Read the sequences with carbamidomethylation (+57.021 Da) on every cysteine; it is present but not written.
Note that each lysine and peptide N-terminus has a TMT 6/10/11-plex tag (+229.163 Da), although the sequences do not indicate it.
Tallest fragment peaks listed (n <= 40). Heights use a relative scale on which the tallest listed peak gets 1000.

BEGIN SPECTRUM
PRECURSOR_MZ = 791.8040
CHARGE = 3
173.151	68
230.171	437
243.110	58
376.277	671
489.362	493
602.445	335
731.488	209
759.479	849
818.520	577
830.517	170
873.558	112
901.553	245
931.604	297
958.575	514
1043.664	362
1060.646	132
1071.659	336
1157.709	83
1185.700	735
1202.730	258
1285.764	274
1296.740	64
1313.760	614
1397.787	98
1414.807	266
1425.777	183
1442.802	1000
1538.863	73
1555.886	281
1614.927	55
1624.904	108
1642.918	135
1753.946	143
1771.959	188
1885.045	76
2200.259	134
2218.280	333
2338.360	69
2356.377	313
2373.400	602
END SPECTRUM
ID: GKDAAGLNQELSELLK
Estimated probability: 99%
Other possibilities: none close
Modified residues: only the fixed ones
Calculated mass: 2372.3884 Da
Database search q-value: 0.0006
Source protein: Large ribosomal subunit protein uL29 (rpmC, Q0K627)
Location: 8-23
Neutral mass: 2372.390 Da
Peaks accounted for: 376.277 = y1+ +K, 489.362 = y2+ +L, 602.445 = y3+ +L, 731.488 = y4+ +E, 818.520 = y5+ +S, 931.604 = y6+ +L, 1060.646 = y7+ +E, 1614.927 = y13+, 759.479 = b3+ +GKD, 830.517 = b4+ +A, 901.553 = b5+ +A, 958.575 = b6+ +G, 1071.659 = b7+ +L, 1185.700 = b8+ +N, 1313.760 = b9+ +Q, 1442.802 = b10+ +E, 1555.886 = b11+ +L, 1642.918 = b12+ +S, 1771.959 = b13+ +E, 1885.045 = b14+ +L, 1296.740 = b9-NH3+, 1425.777 = b10-NH3+, 1538.863 = b11-NH3+, 1624.904 = b12-H2O+, 1753.946 = b13-H2O+, 873.558 = a5+, 1043.664 = a7+, 1157.709 = a8+, 1285.764 = a9+, 1414.807 = a10+, 2373.400 = p+, 243.110 = int(NQ), 230.171 = intact tag

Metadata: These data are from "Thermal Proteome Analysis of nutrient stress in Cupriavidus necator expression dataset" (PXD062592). The sample was sourced from Cupriavidus necator H16. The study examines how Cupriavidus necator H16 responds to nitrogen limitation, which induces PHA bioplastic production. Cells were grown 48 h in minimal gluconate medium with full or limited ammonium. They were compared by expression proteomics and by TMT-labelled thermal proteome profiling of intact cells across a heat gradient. Experimental condition: strain: H16; material: cells. Proteolysis was carried out with trypsin. Instrument for these spectra: Q Exactive. Peaks come from MaxQuant's processed lists, in which most multiply charged fragments are given as 1+.